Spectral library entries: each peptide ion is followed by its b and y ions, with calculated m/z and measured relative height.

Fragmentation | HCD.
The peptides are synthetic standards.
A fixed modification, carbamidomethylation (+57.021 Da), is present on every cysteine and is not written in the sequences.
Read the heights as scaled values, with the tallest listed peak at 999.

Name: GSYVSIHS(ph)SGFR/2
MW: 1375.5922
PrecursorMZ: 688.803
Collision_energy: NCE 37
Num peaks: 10
145.061 190 b2
175.119 999 y1
308.124 490 b3
385.653 649 y6++
407.193 130 b4
466.241 729 y4
485.711 180 y8++
494.225 90 b5
633.239 140 y5
970.414 200 y8

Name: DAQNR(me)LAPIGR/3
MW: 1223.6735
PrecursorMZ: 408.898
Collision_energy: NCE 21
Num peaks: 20
187.071 120 b2
221.642 360 y4++
232.140 30 y2
257.161 20 y5++
300.148 100 b5++
315.130 20 b3
345.224 50 y3
356.690 120 b6++
392.209 160 b7++
398.761 20 y7++
440.735 10 b8++
442.277 999 y4
455.783 300 y8++
513.314 120 y5
519.812 689 y9++
555.331 30 y10++
599.290 110 b5
626.398 30 y6
712.374 90 b6
783.411 150 b7

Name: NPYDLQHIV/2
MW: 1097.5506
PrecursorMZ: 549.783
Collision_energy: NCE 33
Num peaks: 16
118.086 140 y1
212.103 190 b2
231.170 280 y2
368.229 689 y3
375.166 180 b3
434.701 250 b7++
490.193 110 b4
492.761 430 y8++
496.288 170 y4
603.277 110 b5
609.372 350 y5
724.399 999 y6
731.336 310 b6
868.395 180 b7
887.462 460 y7
984.515 80 y8

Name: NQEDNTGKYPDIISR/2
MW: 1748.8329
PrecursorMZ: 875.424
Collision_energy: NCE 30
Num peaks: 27
175.119 120 y1
243.109 320 b2
262.151 140 y2
372.151 130 b3
375.235 140 y3
487.178 90 b4
488.319 480 y4
575.317 10 y10++
601.221 40 b5
603.346 50 y5
632.338 120 y11++
689.852 120 y12++
700.399 999 y6
702.269 80 b6
754.373 180 y13++
818.402 90 y14++
863.462 799 y7
887.385 50 b8
991.557 160 y8
1048.579 509 y9
1050.449 190 b9
1149.626 220 y10
1262.528 80 b11
1263.669 190 y11
1378.696 180 y12
1488.697 10 b13
1507.739 170 y13

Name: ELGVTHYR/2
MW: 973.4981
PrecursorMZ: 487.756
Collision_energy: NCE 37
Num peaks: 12
175.119 300 y1
243.134 70 b2
288.648 230 y4++
300.155 60 b3
338.182 340 y2
366.693 120 y6++
423.235 40 y7++
475.241 330 y3
576.289 849 y4
675.357 120 y5
732.379 999 y6
845.463 40 y7

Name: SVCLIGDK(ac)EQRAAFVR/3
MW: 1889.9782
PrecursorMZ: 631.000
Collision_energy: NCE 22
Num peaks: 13
187.108 120 b2
347.138 160 b3
360.219 10 y6++
424.248 10 y7++
460.222 140 b4
488.770 20 y8++
573.307 60 b5
573.823 50 y9++
631.336 509 y10++
659.847 999 y11++
716.389 719 y12++
772.931 470 y13++
852.946 879 y14++

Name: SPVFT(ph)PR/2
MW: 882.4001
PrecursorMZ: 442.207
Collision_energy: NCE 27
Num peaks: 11
175.119 120 y1
185.092 310 b2
272.172 999 y2
284.160 130 b3
350.165 40 y5++
398.691 679 y6++
431.229 20 b4
453.186 60 y3
600.254 440 y4
699.323 410 y5
796.375 60 y6